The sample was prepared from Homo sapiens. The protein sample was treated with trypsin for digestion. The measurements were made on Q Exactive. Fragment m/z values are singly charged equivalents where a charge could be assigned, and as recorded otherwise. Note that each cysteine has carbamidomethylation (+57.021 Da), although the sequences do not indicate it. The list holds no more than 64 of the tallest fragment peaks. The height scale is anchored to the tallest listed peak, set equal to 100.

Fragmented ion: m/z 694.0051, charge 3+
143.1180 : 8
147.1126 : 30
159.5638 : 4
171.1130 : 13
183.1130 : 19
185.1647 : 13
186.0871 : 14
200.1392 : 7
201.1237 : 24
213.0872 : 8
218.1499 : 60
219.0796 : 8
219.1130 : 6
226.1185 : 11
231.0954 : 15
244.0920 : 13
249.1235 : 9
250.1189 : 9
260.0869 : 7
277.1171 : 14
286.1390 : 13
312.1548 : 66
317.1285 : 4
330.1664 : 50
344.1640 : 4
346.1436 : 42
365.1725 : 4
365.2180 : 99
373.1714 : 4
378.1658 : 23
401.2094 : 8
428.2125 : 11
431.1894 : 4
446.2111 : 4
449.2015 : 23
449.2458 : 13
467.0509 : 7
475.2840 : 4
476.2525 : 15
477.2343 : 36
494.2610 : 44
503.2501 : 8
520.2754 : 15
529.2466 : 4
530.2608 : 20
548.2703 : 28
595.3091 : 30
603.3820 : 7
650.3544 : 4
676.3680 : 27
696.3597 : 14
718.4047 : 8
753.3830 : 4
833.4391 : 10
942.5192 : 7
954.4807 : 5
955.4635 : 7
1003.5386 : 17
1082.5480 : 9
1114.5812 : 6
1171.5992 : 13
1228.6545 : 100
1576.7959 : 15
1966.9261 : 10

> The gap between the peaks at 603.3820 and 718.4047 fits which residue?
For a gap of 115.0227, the match is aspartate (D), with residue mass 115.0269.

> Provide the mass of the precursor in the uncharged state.
Applying (m/z − 1.00728) × 3 yields 2078.993 Da.

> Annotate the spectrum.
1228.6545 y11, 147.1126 y1, 1003.5386 y9, 1576.7959 y14, 696.3597 y12^2, 286.1390 b3, 171.1130 b2, 1966.9261 y18, 833.4391 y7, 143.1180 a2, 718.4047 y6, 603.3820 y5, 955.4635 y17^2, 260.0869 int GDS, 1114.5812 y10-17, 317.1285 int MAN, 475.2840 y4, 753.3830 y13^2, 373.1714 b4

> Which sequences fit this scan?
LGDSMANYPQGLDDKTNIK
Confidence: secure, 99%
Competing matches: none

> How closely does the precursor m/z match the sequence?
Expected m/z 694.0054; deviation -0.4 ppm.

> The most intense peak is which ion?
m/z 1228.6545 represents y11, namely the last 11 residues (PQGLDDKTNIK), charge 1+.

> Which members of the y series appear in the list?
y1, y4, y5, y6, y7, y9, y11, y12, y13, y14, y17 and y18.